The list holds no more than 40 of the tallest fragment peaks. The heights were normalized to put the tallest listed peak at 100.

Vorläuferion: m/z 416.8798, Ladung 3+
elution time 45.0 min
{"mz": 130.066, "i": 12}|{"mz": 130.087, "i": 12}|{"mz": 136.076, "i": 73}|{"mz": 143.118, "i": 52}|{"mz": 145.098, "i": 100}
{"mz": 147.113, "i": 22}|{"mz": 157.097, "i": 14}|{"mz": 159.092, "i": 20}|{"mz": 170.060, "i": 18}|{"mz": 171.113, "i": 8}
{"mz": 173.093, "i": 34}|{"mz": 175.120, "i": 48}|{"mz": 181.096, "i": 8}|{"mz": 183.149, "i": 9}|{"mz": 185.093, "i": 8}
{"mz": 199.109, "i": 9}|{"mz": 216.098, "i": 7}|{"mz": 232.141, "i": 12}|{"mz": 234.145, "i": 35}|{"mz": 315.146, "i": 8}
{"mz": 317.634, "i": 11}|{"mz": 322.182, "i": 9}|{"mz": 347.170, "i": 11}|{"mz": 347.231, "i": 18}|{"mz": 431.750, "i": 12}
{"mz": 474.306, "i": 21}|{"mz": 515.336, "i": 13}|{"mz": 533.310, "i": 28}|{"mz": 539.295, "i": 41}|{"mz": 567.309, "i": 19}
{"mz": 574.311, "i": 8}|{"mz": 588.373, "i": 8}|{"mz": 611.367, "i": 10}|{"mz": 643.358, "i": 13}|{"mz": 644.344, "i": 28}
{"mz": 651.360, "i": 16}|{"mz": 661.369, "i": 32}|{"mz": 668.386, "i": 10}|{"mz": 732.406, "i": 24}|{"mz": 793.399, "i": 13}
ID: HDGAAWHSVLR
Confidence: very likely, 90%
Modifications: none
Chemical formula: C55H81N19O15
Calculated mass: 1247.6160 Da
Explained intensity: 12%
Cleavages seen: 3 of 10
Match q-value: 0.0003
Protein match: Transferrin-like domain-containing protein (A0A8R2M8L0)
Location: 492-502
Taxon: Bombyx mori
Neutral mass: 1247.618 Da
Interpreted peaks:
{"mz": 130.066, "i": 12} "?"|{"mz": 130.087, "i": 12} "?"|{"mz": 136.076, "i": 73} "?"|{"mz": 143.118, "i": 52} "?"|{"mz": 145.098, "i": 100} "?"
{"mz": 147.113, "i": 22} "?"|{"mz": 157.097, "i": 14} "?"|{"mz": 159.092, "i": 20} "Imm-W"|{"mz": 170.060, "i": 18} "?"|{"mz": 171.113, "i": 8} "?"
{"mz": 173.093, "i": 34} "?"|{"mz": 175.120, "i": 48} "y1"|{"mz": 181.096, "i": 8} "?"|{"mz": 183.149, "i": 9} "?"|{"mz": 185.093, "i": 8} "?"
{"mz": 199.109, "i": 9} "?"|{"mz": 216.098, "i": 7} "?"|{"mz": 232.141, "i": 12} "?"|{"mz": 234.145, "i": 35} "?"|{"mz": 315.146, "i": 8} "?"
{"mz": 317.634, "i": 11} "?"|{"mz": 322.182, "i": 9} "?"|{"mz": 347.170, "i": 11} "?"|{"mz": 347.231, "i": 18} "?"|{"mz": 431.750, "i": 12} "?"
{"mz": 474.306, "i": 21} "y4"|{"mz": 515.336, "i": 13} "?"|{"mz": 533.310, "i": 28} "?"|{"mz": 539.295, "i": 41} "?"|{"mz": 567.309, "i": 19} "?"
{"mz": 574.311, "i": 8} "?"|{"mz": 588.373, "i": 8} "?"|{"mz": 611.367, "i": 10} "y5"|{"mz": 643.358, "i": 13} "?"|{"mz": 644.344, "i": 28} "?"
{"mz": 651.360, "i": 16} "?"|{"mz": 661.369, "i": 32} "?"|{"mz": 668.386, "i": 10} "?"|{"mz": 732.406, "i": 24} "?"|{"mz": 793.399, "i": 13} "?"
Likely interfering peptide: TAQWLSK, charge 2, m/z 417.23; its peaks: y1 147.113, b2 173.093, y2 234.145, y3 347.231, y4 533.310, y5 661.369, y6 732.406

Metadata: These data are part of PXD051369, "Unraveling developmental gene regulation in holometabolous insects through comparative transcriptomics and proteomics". Sample origin: Bombyx mori. Digest: trypsin. How were the spectra acquired? On Orbitrap Exploris 480, using HCD.